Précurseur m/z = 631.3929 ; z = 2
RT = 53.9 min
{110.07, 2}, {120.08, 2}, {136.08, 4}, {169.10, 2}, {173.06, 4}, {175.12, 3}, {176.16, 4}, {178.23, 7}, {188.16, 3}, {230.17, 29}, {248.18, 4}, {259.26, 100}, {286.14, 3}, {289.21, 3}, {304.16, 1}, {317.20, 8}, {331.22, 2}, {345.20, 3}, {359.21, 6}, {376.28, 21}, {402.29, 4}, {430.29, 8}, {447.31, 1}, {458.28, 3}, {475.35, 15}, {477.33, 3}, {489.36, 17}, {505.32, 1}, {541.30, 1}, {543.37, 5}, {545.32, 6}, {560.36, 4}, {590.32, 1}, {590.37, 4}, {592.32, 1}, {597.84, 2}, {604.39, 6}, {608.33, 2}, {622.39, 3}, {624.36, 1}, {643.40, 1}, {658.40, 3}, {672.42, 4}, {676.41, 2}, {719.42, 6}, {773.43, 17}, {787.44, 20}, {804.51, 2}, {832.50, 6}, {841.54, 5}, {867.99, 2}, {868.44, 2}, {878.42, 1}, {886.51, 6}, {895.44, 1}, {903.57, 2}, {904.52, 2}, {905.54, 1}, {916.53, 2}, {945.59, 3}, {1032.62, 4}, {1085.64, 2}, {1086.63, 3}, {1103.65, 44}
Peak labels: {"230.17": "tag ion", "289.21": "a1", "317.20": "b1", "376.28": "y1", "402.29": "a2", "430.29": "b2", "475.35": "y2", "543.37": "b3", "590.37": "y3", "622.39": "prec-H2O++", "672.42": "b4", "719.42": "y4", "787.44": "b5", "832.50": "y5", "886.51": "b6", "945.59": "y6"}
Suggested sequence: [TMT6plex]-SIIEDVK[TMT6plex]
Chance of being right: 99%
Also possible: none found
PTMs: a TMT 6/10/11-plex tag on the N-terminus and a TMT 6/10/11-plex tag on K7
Theoretical neutral mass: 1260.7695 Da
Precursor error: +1.4 ppm
Matched intensity: 33%
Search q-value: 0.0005
Observed mass: 1260.771 Da
Residues the ladder does not order: none

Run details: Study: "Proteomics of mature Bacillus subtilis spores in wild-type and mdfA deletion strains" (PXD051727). The sample is from Bacillus subtilis PY79. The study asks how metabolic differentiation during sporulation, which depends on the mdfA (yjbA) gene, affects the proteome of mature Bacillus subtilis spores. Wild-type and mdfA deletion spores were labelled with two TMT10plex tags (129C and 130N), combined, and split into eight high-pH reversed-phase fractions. Experimental condition: strain: PY79; material: mature spores; extract: high pH reversed-phase peptide fraction; fraction: 3. Enzyme used for proteolysis: trypsin. Tandem mass spectra were obtained on Orbitrap Fusion.